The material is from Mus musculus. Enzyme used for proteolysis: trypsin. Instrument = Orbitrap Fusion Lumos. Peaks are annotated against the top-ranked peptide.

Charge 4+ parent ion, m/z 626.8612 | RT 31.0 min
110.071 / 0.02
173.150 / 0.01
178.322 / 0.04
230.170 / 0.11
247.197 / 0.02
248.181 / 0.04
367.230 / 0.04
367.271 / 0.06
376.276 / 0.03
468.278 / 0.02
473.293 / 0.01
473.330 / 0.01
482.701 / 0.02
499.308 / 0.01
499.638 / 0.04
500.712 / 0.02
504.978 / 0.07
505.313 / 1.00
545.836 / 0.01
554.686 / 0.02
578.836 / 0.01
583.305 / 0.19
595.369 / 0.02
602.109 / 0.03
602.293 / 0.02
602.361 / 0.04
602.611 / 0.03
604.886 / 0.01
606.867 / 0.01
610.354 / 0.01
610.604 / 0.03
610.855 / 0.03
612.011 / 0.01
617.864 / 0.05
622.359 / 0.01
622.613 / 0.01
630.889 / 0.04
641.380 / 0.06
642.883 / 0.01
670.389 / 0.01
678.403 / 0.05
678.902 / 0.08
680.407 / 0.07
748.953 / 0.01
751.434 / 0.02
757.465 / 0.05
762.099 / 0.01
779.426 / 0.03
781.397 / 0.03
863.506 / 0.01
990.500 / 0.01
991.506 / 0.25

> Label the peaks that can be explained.
* 110.071 = imm. H
* 230.170 = whole tag
* 367.230 = b(1)
* 367.271 = y(2)^2
* 376.276 = y(1)
* 468.278 = b(2)
* 473.293 = DK[TMT6plex] internal
* 505.313 = y(9)^3
* 545.836 = y(5)^2
* 583.305 = b(3)
* 595.369 = y(6)^2
* 622.359 = p-18^4
* 622.613 = p-18^4 M+1
* 630.889 = y(7)^2
* 641.380 = y(13)^3
* 748.953 = y(9)-17^2
* 751.434 = a(5)
* 757.465 = y(9)^2
* 779.426 = b(5)
* 863.506 = y(11)^2
* 991.506 = b(7)

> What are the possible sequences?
{"[TMT6plex]-HTDPVPDPRAVNQDK[TMT6plex]K[TMT6plex]": "secure, 99%"}